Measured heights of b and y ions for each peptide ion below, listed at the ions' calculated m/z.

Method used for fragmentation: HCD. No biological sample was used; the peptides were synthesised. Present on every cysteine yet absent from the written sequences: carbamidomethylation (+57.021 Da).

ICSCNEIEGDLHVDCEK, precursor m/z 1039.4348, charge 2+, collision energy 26
147.113(7) (y_1)
274.122(45) (b_2)
276.155(6) (y_2)
361.154(12) (b_3)
436.186(45) (y_3)
551.213(77) (y_4)
635.228(9) (b_5)
650.281(49) (y_5)
764.270(46) (b_6)
787.340(57) (y_6)
859.361(20) (y_14²⁺)
877.354(13) (b_7)
900.424(63) (y_7)
902.877(62) (y_15²⁺)
982.893(59) (y_16²⁺)
1006.397(16) (b_8)
1015.451(16) (y_8)
1072.473(92) (y_9)
1201.515(100) (y_10)
1314.599(62) (y_11)
1428.588(25) (b_12)
1443.642(24) (y_12)
1527.657(20) (b_13)
1557.685(25) (y_13)
1804.748(30) (y_15)

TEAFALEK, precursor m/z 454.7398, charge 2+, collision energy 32
147.113(13) (y_1)
231.098(62) (b_2)
276.155(26) (y_2)
302.135(9) (b_3)
304.176(2) (y_5²⁺)
389.239(28) (y_3)
460.277(31) (y_4)
520.240(1) (b_5)
607.345(30) (y_5)
678.382(100) (y_6)
807.425(17) (y_7)

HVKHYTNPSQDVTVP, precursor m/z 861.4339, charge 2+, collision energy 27
116.071(7) (y_1)
215.139(5) (y_2)
237.135(7) (b_2)
596.797(4) (b_10²⁺)
654.310(18) (b_11²⁺)
703.844(34) (b_12²⁺)
745.373(87) (y_7)
754.368(56) (b_13²⁺)
803.902(100) (b_14²⁺)
880.442(9) (b_7)

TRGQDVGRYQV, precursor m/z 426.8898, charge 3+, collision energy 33
118.086(9) (y_1)
222.122(2) (b_4²⁺)
258.156(6) (b_2)
279.635(7) (b_5²⁺)
315.178(9) (b_3)
435.731(13) (b_8²⁺)
443.236(17) (b_4)
517.262(7) (b_9²⁺)
558.263(100) (b_5)
565.309(2) (y_4)
581.292(12) (b_10²⁺)
622.331(67) (y_5)
657.331(2) (b_6)
714.353(1) (b_7)
721.399(7) (y_6)
836.426(2) (y_7)

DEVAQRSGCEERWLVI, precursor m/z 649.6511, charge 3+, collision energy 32
132.102(25) (y_1)
231.170(13) (y_2)
245.077(68) (b_2)
344.145(11) (b_3)
415.182(2) (b_4)
686.435(2) (y_5)
702.856(6) (y_11²⁺)
709.310(11) (b_12²⁺)
766.886(18) (y_12²⁺)
802.404(100) (y_13²⁺)
815.477(4) (y_6)
851.938(72) (y_14²⁺)
858.892(57) (b_14²⁺)
908.426(37) (b_15²⁺)
944.520(3) (y_7)

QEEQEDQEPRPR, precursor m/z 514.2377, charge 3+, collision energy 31
175.119(10) (y_1)
258.108(18) (b_2)
263.166(43) (y_4²⁺)
272.172(5) (y_2)
327.688(5) (y_5²⁺)
387.151(14) (b_3)
391.717(59) (y_6²⁺)
449.230(66) (y_7²⁺)
513.752(100) (y_8²⁺)
525.326(11) (y_4)
577.781(48) (y_9²⁺)
642.302(94) (y_10²⁺)
706.824(23) (y_11²⁺)